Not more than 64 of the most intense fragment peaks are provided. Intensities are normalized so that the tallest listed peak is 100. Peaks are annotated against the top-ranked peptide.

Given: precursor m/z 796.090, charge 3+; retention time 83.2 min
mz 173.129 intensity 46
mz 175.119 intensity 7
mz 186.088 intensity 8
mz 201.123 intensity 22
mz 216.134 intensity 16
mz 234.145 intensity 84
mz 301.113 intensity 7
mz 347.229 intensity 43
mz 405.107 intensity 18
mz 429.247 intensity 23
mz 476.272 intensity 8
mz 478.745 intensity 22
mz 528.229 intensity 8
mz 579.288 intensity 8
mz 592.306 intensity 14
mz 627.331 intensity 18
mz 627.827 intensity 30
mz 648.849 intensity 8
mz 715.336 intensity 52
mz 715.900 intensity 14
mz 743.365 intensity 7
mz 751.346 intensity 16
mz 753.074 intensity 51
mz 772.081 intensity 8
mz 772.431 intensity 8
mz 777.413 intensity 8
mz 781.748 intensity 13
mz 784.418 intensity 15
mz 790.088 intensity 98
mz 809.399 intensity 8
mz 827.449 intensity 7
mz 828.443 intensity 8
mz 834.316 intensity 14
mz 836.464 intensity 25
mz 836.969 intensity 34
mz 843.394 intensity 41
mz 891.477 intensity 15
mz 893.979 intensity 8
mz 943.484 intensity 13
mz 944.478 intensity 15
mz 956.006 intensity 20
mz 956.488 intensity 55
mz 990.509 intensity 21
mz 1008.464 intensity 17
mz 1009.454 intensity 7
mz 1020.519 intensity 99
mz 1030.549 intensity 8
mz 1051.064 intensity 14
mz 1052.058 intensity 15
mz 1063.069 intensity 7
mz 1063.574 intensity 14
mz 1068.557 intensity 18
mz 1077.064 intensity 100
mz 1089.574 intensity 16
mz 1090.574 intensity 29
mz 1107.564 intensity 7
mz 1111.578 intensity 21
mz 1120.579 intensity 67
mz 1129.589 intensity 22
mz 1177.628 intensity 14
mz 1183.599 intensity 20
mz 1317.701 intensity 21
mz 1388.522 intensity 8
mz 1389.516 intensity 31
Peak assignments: 234.145 is y2+ +SK, 347.229 is y3+ +L, 476.272 is y4+ +E, 1090.574 is y9+, 1317.701 is y11+ +NI, 715.900 is y12++ +L, 772.431 is y13++ +L, 836.464 is y14++ +Q, 893.979 is y15++ +D, 1051.064 is y18++ +SQV, 753.074 is y19+++ +R, 715.336 is b6+, 843.394 is b7+ +Q, 956.488 is b8+ +L, 478.745 is b8++, 1183.599 is b10+ +LN, 592.306 is b10++, 648.849 is b11++ +I, 891.477 is b15++, 956.006 is b16++ +E, 1020.519 is b17++ +E, 1077.064 is b18++ +L, 1120.579 is b19++ +S, 216.134 is y2-H2O+, 1068.557 is b18-NH3++, 1111.578 is b19-H2O++, 790.088 is p-H2O+++, 173.129 is IS-CO internal, 201.123 is IS internal, 836.969 is y14++ iso1
Proposed peptide: ERSQVDQLLNISLREEELSK
Confidence: 0.99
PTMs: none
Calculated monoisotopic mass: 2385.2500 Da
Matched intensity: 71%
Bond coverage: 14 of 19
Protein's organism: Homo sapiens
Observed mass: 2385.248 Da

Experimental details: Taxon: Homo sapiens. Recorded for this sample: strain: U2OS; treatment: hydroxyurea; time: 2 h; extract: His10-SUMO-2 conjugate purification (denaturing). Cleaved with trypsin. Method used for fragmentation: HCD.